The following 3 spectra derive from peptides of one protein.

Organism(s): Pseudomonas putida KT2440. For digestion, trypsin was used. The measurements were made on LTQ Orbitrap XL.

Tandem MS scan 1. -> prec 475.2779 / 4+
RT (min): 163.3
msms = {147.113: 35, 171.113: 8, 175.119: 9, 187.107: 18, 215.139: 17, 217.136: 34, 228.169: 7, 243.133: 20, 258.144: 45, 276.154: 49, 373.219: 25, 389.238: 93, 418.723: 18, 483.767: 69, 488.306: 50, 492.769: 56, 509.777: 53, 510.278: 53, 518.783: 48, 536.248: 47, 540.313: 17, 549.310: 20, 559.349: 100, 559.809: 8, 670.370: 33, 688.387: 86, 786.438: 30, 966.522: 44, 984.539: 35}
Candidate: VKVKDTDPTILEAVLEK [99%]
Peak identities: [(147.113, "y1+"), (171.113, "internal-AV"), (215.139, "internal-TI"), (228.169, "b2+"), (243.133, "internal-LE"), (258.144, "y2-H2O+"), (276.154, "y2+"), (389.238, "y3+"), (483.767, "b9-H2O++"), (488.306, "y4+"), (492.769, "b9++"), (540.313, "b10-H2O++"), (549.310, "b10++"), (559.349, "y5+"), (670.370, "b12++"), (688.387, "y6+"), (786.438, "b7+"), (966.522, "b9-H2O+"), (984.539, "b9+")]

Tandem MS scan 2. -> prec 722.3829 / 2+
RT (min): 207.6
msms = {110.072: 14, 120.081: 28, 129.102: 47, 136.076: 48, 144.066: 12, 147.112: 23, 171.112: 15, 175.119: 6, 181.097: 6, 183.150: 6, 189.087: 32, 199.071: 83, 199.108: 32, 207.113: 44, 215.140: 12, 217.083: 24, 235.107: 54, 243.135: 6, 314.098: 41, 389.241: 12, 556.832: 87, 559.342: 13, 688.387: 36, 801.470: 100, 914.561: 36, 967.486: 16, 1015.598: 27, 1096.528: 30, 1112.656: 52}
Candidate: DTDPTILEAVLEK [99%]
Peak identities: [(129.102, "y1-H2O+"), (147.112, "y1+"), (171.112, "internal-AV"), (181.097, "internal-PT-H2O"), (189.087, "a2+"), (199.071, "b2-H2O+"), (199.108, "internal-PT"), (215.140, "internal-TI"), (217.083, "b2+"), (243.135, "internal-LE"), (314.098, "b3-H2O+"), (389.241, "y3+"), (556.832, "y10++"), (559.342, "y5+"), (688.387, "y6+"), (801.470, "y7+"), (914.561, "y8+"), (1015.598, "y9+"), (1112.656, "y10+")]

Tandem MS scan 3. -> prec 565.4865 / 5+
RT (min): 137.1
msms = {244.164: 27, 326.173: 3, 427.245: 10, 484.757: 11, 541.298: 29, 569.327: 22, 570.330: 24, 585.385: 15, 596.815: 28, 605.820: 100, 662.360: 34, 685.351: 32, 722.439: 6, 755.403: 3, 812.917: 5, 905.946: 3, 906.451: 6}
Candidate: LKEAGADINTGEDWIELDMHGKRPK [99%]
Peak identities: [(244.164, "y2+"), (427.245, "y7++"), (484.757, "y8++"), (541.298, "y9++"), (570.330, "b6+"), (585.385, "y5+"), (596.815, "y10-H2O++"), (605.820, "y10++"), (662.360, "y11++"), (685.351, "b7+"), (722.439, "y6+"), (755.403, "y12++"), (812.917, "y13++"), (905.946, "y15++")]

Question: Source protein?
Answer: UDP-N-acetylglucosamine 1-carboxyvinyltransferase (murA, Q88P88).

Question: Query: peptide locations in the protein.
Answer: VKVKDTDPTILEAVLEK (252-268), DTDPTILEAVLEK (256-268), LKEAGADINTGEDWIELDMHGKRPK (269-293).

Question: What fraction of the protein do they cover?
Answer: The protein has 421 residues and they cover 42 of them (10%).